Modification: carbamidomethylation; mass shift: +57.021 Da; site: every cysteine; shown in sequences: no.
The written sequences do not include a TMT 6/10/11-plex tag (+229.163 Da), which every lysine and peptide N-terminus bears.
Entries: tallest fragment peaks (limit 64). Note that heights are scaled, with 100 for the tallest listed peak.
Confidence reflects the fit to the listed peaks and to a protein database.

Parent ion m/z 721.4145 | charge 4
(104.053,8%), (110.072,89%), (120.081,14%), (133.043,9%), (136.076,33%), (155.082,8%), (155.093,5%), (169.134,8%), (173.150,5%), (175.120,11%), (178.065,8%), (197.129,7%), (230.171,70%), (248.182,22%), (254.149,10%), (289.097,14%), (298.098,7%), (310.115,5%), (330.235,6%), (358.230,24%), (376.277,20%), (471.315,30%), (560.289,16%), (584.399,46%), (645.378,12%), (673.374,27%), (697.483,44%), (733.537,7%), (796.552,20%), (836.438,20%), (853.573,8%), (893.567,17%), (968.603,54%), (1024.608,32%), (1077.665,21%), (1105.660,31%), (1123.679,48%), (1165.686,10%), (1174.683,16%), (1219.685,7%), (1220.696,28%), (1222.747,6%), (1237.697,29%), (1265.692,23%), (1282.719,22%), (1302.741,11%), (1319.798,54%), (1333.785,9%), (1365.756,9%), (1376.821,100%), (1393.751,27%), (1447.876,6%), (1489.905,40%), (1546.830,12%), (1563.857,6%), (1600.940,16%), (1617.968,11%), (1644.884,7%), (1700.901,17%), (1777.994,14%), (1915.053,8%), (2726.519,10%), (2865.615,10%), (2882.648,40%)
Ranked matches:
* QLILVGDHCQLGPVVMCKK (0.99)
Mods: only the fixed ones
Formula: C119[13C]12H223N30[15N]3O32S3
Calculated monoisotopic mass: 2881.6313 Da
Precursor mass error: -0.8 ppm
Bond coverage: 18 of 18
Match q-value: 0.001
Protein match: Regulator of nonsense transcripts 1 (UPF1, Q92900)
Position in protein: 667-685
Organism: Homo sapiens
Matched peaks:
- 104.053: imm M
- 110.072: imm H
- 133.043: imm C(cam)
- 155.082: int. GP
- 169.134: int. PV-CO
- 197.129: int. PV
- 230.171: cleaved tag
- 254.149: int. GPV
- 289.097: int. CQ
- 298.098: int. HC
- 310.115: int. GDH
- 330.235: a1
- 358.230: b1
- 376.277: y1
- 471.315: b2
- 584.399: b3
- 697.483: b4
- 733.537: y2
- 796.552: b5
- 853.573: b6
- 893.567: y3
- 968.603: b7
- 1024.608: y4
- 1077.665: a8
- 1105.660: b8
- 1123.679: y5
- 1222.747: y6
- 1237.697: a9
- 1265.692: b9
- 1319.798: y7
- 1365.756: a10
- 1376.821: y8
- 1393.751: b10
- 1489.905: y9
- 1546.830: b12-NH3
- 1563.857: b12
- 1600.940: y10-NH3
- 1617.968: y10
- 1777.994: y11
- 1915.053: y12
- 2882.648: p

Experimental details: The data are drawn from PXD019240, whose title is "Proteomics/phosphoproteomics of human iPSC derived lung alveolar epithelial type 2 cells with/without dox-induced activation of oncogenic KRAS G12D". The sample was sourced from Homo sapiens. Sample details: strain: iPSC line with NKX2-1 GFP and SFTPC tdTomato reporters; material: iPSC-derived alveolar epithelial type 2 cells; genotype: doxycycline-inducible KRAS G12D in AAVS1; extract: whole proteome; tmt mix: doxycycline vs vehicle. The proteins underwent trypsin digestion. Mass spectrometer: Q Exactive HF-X. Charge deconvolution was applied to those fragments whose charge was readable.